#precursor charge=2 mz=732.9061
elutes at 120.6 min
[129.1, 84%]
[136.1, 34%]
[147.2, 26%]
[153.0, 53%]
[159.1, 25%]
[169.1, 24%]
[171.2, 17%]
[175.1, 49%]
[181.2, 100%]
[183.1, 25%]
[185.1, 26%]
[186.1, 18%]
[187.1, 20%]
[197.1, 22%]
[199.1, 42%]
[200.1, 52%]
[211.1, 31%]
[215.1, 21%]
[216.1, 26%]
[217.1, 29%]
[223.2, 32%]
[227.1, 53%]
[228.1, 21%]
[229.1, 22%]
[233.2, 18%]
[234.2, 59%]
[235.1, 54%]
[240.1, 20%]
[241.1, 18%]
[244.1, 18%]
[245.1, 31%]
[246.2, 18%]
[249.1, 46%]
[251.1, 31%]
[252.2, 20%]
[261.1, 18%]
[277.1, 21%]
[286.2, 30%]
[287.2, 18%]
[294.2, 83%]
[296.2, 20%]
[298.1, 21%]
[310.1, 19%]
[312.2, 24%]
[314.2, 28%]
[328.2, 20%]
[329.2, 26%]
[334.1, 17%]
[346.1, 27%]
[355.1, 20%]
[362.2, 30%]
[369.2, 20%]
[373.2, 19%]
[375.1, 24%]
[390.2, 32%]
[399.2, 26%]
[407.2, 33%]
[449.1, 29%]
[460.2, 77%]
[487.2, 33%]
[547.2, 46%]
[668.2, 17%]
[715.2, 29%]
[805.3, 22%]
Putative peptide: (+43.01)-HILIAVDLSPESK (more likely than not)
Precursor neutral mass: 1463.798 Da
Peak labels: y1-H2O = 129.1, y1 = 147.2, a1 = 153.0, b1 = 181.2, y2-NH3 = 217.1, y2 = 234.2, b2 = 294.2, y3-NH3 = 346.1, b3 = 407.2, y4 = 460.2, y5 = 547.2

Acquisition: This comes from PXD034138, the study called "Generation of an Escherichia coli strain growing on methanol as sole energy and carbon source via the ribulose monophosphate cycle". Species of origin: Escherichia coli. Sample details: material: cells. Proteolysis: trypsin. Instrument of acquisition: Orbitrap Fusion Lumos. Low-resolution MS/MS; allow 0.5 m/z on fragment masses.